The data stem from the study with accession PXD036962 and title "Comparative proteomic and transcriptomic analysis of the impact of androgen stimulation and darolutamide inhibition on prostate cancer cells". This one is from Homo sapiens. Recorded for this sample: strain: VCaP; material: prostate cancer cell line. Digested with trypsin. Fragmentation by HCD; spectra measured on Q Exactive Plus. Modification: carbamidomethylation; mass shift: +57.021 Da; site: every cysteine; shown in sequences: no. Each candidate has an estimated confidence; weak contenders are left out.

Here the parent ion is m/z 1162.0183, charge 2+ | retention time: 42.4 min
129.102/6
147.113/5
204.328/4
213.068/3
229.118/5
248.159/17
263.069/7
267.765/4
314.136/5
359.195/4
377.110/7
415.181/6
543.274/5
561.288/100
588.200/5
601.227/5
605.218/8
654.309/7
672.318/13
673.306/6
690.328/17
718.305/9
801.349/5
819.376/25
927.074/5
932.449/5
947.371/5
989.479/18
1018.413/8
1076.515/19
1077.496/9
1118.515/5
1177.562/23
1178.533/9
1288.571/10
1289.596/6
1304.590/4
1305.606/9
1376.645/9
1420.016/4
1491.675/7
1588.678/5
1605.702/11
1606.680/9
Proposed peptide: VEM(+15.99)DNLDNAQTSGIEEPSETK
Confidence: firm
Monoisotopic mass: 2322.0169 Da | Share of listed intensity explained: 84% | Backbone bonds with an ion: 14 of 20 | Protein match: Remodeling and spacing factor 1 (RSF1, Q96T23) | Residues: 678-698 | Species: Homo sapiens | Precursor neutral mass: 2322.022 Da | Order not shown by the fragments: V1-E2, M3-N5, D7-N8, P17-E19
Fragment matches:
129.10 y1-H2O
147.11 y1
229.12 b2
248.16 y2
263.07 internal M(+15.99)D
314.14 internal EPS
359.20 y3-H2O
377.11 internal M(+15.99)DN
415.18 internal PSET
543.27 y5-H2O
561.29 y5
588.20 b5-NH3
605.22 b5
654.31 b6-CH4SO
672.32 y6-H2O
673.31 y6-NH3
690.33 y6
718.31 b6
801.35 y7-H2O
819.38 y7
932.45 y8
947.37 b8
989.48 y9
1018.41 b9
1076.52 y10
1177.56 y11
1288.57 y12-NH3
1305.61 y12
1376.65 y13
1588.68 y15-NH3
1605.70 y15